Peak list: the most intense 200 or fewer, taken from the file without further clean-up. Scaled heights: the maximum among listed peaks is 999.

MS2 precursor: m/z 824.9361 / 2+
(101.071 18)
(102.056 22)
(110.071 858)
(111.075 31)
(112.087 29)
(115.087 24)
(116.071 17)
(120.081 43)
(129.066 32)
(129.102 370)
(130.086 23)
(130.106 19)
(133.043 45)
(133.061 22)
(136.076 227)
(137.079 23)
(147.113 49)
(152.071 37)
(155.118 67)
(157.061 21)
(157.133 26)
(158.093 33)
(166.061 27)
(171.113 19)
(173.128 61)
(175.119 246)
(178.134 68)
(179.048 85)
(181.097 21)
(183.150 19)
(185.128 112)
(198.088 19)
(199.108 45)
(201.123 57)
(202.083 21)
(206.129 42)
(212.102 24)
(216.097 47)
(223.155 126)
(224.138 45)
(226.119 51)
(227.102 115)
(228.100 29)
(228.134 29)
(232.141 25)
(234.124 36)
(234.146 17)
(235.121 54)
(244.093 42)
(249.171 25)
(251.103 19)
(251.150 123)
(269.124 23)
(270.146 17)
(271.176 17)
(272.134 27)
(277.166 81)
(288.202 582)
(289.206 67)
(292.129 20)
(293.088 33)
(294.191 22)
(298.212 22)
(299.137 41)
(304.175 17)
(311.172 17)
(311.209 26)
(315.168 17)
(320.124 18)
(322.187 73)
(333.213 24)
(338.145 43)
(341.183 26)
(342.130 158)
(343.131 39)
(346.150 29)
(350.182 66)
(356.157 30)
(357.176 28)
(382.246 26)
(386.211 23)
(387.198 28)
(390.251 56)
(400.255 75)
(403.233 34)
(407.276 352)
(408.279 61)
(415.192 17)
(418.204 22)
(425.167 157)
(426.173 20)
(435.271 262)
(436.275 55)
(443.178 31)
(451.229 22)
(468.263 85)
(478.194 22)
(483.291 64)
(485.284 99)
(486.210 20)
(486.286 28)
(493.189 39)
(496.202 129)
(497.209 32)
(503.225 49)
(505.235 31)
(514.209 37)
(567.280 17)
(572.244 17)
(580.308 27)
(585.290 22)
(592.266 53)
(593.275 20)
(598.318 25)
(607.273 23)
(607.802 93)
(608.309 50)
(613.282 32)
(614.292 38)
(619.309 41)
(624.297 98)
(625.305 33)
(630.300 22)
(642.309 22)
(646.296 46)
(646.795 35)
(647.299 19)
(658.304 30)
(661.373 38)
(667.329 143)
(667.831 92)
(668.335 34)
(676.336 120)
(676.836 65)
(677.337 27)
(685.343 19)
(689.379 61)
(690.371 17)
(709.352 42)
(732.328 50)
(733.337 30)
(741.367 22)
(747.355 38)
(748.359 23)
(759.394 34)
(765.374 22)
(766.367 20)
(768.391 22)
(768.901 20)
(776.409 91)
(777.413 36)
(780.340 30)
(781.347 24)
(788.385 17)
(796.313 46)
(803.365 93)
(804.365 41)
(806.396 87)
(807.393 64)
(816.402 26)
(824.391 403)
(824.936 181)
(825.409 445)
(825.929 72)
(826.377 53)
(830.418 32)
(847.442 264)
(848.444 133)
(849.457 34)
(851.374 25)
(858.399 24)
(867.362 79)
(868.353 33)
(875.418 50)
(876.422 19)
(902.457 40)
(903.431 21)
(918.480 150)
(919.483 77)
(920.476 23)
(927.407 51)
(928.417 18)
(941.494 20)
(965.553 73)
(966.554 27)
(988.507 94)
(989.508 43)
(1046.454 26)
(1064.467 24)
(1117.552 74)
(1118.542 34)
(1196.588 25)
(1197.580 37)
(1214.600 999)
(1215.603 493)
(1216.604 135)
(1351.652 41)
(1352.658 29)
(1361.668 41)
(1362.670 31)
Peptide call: IALHPELQQSEDLR (prob. 99%)
Matched intensity: 47% | Backbone bonds with an ion: 12 of 13 | Neutral mass: 1647.858 Da | Residues whose order the peaks leave open: S10-E11
Assigned peaks:
- 101.071: imm(Q)
- 102.056: imm(E)
- 110.071: imm(H)
- 111.075: imm(H) 13C
- 112.087: imm(R-NH3)
- 157.133: a2
- 158.093: y1-NH3
- 175.119: y1
- 185.128: b2
- 198.088: internal QS-H2O
- 199.108: internal PE-CO
- 216.097: internal QS
- 223.155: internal LH-CO
- 227.102: internal PE
- 235.121: internal HP
- 251.150: internal LH
- 271.176: y2-NH3
- 288.202: y2
- 289.206: y2 13C
- 298.212: b3
- 322.187: internal ALH
- 403.233: y3
- 407.276: a4
- 408.279: a4 13C
- 435.271: b4
- 436.275: b4 13C
- 607.802: y10++
- 608.309: y10++ 13C
- 619.309: y5
- 661.373: b6
- 667.329: y11-H2O++
- 667.831: y11-H2O++ 13C
- 668.335: y11-H2O++ 13C2
- 676.336: y11++
- 676.836: y11++ 13C
- 677.337: y11++ 13C2
- 747.355: y6
- 748.359: y6 13C
- 759.394: y13-H2O++
- 768.391: y13++
- 824.936: parent++
- 858.399: y7-NH3
- 875.418: y7
- 876.422: y7 13C
- 988.507: y8
- 989.508: y8 13C
- 1117.552: y9
- 1196.588: y10-H2O
- 1197.580: y10-NH3
- 1214.600: y10
- 1215.603: y10 13C
- 1216.604: y10 13C2
- 1351.652: y11
- 1352.658: y11 13C
- 1361.668: b12
- 1362.670: b12 13C

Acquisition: Species: Arabidopsis thaliana. The peptides result from digestion with trypsin. For these measurements the instrument was Q Exactive HF-X and fragmentation was done by HCD.